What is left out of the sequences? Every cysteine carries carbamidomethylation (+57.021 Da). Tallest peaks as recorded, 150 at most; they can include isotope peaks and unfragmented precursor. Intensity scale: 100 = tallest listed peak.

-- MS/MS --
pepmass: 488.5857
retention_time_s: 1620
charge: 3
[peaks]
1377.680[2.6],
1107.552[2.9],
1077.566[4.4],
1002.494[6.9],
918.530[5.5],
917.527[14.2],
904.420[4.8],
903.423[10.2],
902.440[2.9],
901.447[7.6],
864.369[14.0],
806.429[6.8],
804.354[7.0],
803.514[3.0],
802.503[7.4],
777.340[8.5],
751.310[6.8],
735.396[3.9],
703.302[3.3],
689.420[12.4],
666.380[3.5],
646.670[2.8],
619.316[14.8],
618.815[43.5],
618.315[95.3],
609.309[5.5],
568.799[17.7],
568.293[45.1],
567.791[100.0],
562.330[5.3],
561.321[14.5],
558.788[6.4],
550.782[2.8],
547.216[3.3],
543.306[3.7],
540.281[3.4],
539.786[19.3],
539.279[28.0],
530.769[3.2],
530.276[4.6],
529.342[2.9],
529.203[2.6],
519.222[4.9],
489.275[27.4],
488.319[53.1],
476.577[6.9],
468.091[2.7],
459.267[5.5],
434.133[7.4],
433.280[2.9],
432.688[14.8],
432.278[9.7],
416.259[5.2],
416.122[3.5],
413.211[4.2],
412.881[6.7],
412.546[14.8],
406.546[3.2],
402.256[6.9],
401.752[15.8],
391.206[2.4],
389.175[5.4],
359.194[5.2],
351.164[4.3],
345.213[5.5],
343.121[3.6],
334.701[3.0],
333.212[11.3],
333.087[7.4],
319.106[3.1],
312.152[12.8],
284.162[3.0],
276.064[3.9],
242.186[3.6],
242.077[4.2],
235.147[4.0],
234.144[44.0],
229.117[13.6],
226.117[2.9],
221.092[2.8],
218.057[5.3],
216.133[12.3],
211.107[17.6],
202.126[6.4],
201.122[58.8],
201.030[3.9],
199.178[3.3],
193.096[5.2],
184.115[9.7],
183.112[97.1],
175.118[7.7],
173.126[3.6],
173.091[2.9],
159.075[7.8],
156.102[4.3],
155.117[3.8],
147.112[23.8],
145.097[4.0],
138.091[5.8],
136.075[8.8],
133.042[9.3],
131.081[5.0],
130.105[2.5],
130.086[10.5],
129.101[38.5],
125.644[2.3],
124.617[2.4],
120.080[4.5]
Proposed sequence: EVTGCDLKEVVSK, 99%
Elemental formula: C61H106N16O23S; Calculated mass: 1462.7337 Da; Precursor error: +1.0 ppm; Explained intensity: 67%; Backbone bonds with an ion: 11 of 12; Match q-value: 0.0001; Protein's organism: Caenorhabditis elegans; Stretches of unproven order: E1-V2
Annotated peaks: y1 147.112, y2 234.144, y3 333.212, y4 432.278, y5 561.321, y6 689.420, y6++ 345.213, y7 802.503, y7++ 401.752, y8 917.527, y8++ 459.267, y9 1077.566, y9++ 539.279, y10++ 567.791, y11++ 618.315, y11+++ 412.546, b2 229.117, b5 547.216, b8 903.423, y1-H2O 129.101, y1-NH3 130.086, y2-H2O 216.133, y5-H2O 543.306, y9-H2O++ 530.276, y9-NH3++ 530.769, y10-H2O++ 558.788, y11-H2O++ 609.309, b2-H2O 211.107, b3-H2O 312.152, b5-H2O 529.203, a2 201.122, a5 519.222, TG-CO internal 131.081, TG internal 159.075, GC internal 218.057, LK internal 242.186, CD internal 276.064, TGC internal 319.106, GCD internal 333.087, TGCD internal 434.133, Imm-C(cam) 133.042, y1-H2O 13C 130.105, a2 13C 202.126, y2 13C 235.147, y7++ 13C 402.256, y11+++ 13C 412.881, y11+++ 13C2 413.211, y4 13C 433.280, y9++ 13C 539.786, y10++ 13C 568.293, y10++ 13C2 568.799, y11++ 13C 618.815, y11++ 13C2 619.316, b8 13C 904.420, y8 13C 918.530

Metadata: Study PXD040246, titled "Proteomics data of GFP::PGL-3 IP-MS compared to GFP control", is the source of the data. Sample from Caenorhabditis elegans. Sample details: material: embryos; treatment: heat stress (26 °C); extract: GFP-Trap immunoprecipitation. Proteolysis was carried out with trypsin. The instrument was Orbitrap Exploris 480, and the fragmentation method was HCD.